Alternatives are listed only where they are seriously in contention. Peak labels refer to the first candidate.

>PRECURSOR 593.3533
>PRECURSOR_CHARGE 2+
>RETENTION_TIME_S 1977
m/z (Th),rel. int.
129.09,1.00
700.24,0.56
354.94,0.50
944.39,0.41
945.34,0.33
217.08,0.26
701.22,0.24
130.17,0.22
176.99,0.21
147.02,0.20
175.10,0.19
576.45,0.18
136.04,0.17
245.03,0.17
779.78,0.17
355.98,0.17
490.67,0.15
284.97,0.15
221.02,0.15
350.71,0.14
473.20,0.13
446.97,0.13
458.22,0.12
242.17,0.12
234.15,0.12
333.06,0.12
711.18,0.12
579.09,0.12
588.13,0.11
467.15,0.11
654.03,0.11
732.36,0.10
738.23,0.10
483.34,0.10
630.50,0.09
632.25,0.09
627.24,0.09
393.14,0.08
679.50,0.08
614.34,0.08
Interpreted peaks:
- 147.02: y_1+ +K
- 234.15: y_2+ +S
- 333.06: y_3+ +V
- 700.24: y_7+
- 350.71: y_7++
- 944.39: y_9+ +PF
- 242.17: b_2+ +KL
- 129.09: y_1-H2O+
- 217.08: y_2-NH3+
- 458.22: a_4+
- 701.22: y_7+ isotope
Possible peptides:
* KLPFPAQAVSK: 99%
Formula: C56H92N14O14 | Calculated monoisotopic mass: 1184.6917 Da | Cleavages seen: 5 of 10 | Species: Xenopus laevis | Measured neutral mass: 1184.692 Da | Order not fixed by the main ion series: K1-L2, P3-F4, P5-A8

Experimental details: The sample was sourced from Xenopus laevis. Experimental condition: material: egg extract; extract: biotinylated H3.3 N-terminal tail peptide pull-down, streptavidin beads. The protease used was trypsin. Mass spectrometer Orbitrap Fusion, fragmentation HCD. Low-resolution MS/MS; allow 0.5 m/z on fragment masses.